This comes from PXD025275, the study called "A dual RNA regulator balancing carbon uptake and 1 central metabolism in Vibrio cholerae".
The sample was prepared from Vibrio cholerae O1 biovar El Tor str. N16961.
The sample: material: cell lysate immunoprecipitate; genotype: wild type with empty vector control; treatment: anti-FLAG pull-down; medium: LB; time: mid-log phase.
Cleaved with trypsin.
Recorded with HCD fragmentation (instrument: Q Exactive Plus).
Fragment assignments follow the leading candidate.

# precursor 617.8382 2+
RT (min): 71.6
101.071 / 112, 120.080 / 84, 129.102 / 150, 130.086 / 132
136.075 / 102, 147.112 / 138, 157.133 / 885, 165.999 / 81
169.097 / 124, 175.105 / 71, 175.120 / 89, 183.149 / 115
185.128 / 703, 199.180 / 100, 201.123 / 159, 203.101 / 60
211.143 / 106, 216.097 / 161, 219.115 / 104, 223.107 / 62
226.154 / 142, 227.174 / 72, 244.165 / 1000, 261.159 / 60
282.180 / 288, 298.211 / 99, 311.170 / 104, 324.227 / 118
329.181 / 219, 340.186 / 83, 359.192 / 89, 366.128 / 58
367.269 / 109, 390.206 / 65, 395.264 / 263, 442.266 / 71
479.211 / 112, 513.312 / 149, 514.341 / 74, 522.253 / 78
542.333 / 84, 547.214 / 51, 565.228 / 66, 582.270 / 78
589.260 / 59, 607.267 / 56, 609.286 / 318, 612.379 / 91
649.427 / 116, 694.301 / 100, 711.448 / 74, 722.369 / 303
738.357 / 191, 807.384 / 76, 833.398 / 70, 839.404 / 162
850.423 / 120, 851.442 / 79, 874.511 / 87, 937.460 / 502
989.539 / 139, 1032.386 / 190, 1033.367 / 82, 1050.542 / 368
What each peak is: 147.112 y1 +K | 244.165 y2 +P | 359.192 y3 +D | 522.253 y4 +Y | 609.286 y5 +S | 722.369 y6 +I | 850.423 y7 +Q | 937.460 y8 +S | 1050.542 y9 +L | 185.128 b2 +AI | 298.211 b3 +L | 129.102 y1-H2O | 130.086 y1-NH3 | 226.154 y2-H2O | 833.398 y7-NH3 | 157.133 a2 | 199.180 internal-IL-CO | 201.123 internal-LS | 216.097 internal-SQ | 227.174 internal-IL | 311.170 internal-LSQ-H2O | 329.181 internal-LSQ | 366.128 internal-SYD | 442.266 internal-ILSQ | 479.211 internal-ISYD | 101.071 immonium Q | 136.075 immonium Y
Peptide: AILSQISYDPK (prob. 99%)
PTMs: none
Elemental formula: C56H91N13O18
Calculated mass: 1233.6605 Da
Precursor error: +1.1 ppm
Matched intensity: 62%
Bonds covered: 9 of 10
Protein: Trypsin, putative (VC_1649, Q9KRJ1)
Species: Vibrio cholerae
Measured neutral mass: 1233.662 Da
Residues the ladder does not order: A1-I2